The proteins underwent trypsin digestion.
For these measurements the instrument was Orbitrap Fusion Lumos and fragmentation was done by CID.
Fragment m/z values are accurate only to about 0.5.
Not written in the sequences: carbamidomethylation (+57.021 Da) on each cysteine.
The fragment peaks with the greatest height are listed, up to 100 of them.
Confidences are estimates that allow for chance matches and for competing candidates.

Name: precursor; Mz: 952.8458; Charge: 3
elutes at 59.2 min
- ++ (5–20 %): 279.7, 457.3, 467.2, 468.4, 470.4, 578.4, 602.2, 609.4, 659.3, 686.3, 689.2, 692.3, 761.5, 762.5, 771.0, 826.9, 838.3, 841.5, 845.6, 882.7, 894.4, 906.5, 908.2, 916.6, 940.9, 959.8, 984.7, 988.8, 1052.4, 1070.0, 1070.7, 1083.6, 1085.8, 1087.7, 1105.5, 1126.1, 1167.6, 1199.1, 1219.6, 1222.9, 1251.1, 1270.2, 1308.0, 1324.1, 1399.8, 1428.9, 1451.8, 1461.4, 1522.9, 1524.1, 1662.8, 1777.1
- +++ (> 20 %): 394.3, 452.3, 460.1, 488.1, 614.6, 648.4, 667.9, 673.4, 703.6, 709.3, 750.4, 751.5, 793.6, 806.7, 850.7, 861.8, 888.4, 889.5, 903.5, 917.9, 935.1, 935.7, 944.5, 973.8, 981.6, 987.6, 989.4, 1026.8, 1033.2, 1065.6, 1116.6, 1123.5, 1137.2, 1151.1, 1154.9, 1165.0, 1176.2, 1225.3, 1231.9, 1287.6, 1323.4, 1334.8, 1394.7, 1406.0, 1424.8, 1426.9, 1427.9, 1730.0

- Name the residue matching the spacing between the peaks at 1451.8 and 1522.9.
  For a gap of 71.1, the match is alanine (A), with residue mass 71.0.

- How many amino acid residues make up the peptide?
  Residue count: 29.

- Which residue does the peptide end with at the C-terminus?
  Lysine (K).

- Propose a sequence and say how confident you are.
  PNAQGGTTPGGIISAEAPIHVSNVQLVTK
Certainty: secure

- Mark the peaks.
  [(394.3, "b4-17"), (468.4, "b5"), (609.4, "b7-17"), (667.9, "y12^2+"), (703.6, "y13^2+"), (709.3, "b8-18"), (882.7, "y27^3+"), (888.4, "y8"), (889.5, "y8 13C"), (903.5, "y17^2+"), (935.7, "b20^2+"), (987.6, "y9"), (1065.6, "y21^2+"), (1085.8, "b23^2+"), (1116.6, "y22^2+"), (1199.1, "b25^2+"), (1219.6, "y11-18"), (1287.6, "y26^2+"), (1323.4, "y27^2+"), (1334.8, "y12"), (1451.8, "b16"), (1522.9, "b17"), (1524.1, "b17 13C")]

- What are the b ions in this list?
  b5, b16, b17, b20, b23 and b25.

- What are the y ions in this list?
  y8, y9, y12, y13, y17, y21, y22, y26 and y27.

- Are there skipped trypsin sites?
  No.

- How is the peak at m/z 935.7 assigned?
  That's b20^2+ at m/z 935.7, in other words the first 20 residues (PNAQGGTTPGGIISAEAPIH), charge 2+.